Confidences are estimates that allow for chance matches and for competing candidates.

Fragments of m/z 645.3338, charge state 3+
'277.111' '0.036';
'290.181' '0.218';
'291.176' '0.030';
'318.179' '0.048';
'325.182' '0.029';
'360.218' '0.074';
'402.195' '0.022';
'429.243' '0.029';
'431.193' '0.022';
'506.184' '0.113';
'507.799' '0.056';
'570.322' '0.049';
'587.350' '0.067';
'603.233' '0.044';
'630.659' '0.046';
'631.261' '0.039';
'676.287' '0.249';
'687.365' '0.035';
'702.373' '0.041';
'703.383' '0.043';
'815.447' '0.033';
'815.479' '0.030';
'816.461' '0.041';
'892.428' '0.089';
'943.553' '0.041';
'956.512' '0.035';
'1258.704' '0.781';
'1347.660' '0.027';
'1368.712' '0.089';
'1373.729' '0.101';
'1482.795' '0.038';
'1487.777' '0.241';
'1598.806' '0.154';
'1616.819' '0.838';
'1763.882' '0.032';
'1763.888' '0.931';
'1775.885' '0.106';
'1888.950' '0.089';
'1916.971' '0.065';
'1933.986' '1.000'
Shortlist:
1. (+57.02)-IFENDPFAKLDQVGVGK (prob. 85%)
Elemental formula: C88H136N22O27
Theoretical neutral mass: 1932.9945 Da
Precursor mass error: -7.7 ppm
Intensity explained: 85%
Cleavages seen: 11 of 16
Neutral mass: 1932.980 Da
Marked peaks: 290.181: a(2); 318.179: b(2); 360.218: y(4); 431.193: internal DPFA; 506.184: internal FEND; 507.799: y(10)²⁺; 570.322: y(6)-NH3; 587.350: y(6); 676.287: b(5); 687.365: y(13)²⁺; 702.373: y(7); 815.447: y(8); 943.553: y(9); 1258.704: y(12); 1347.660: b(11); 1373.729: y(13); 1487.777: y(14); 1598.806: y(15)-H2O; 1616.819: y(15); 1763.888: y(16); 1933.986: precursor

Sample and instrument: Proteins were digested with trypsin.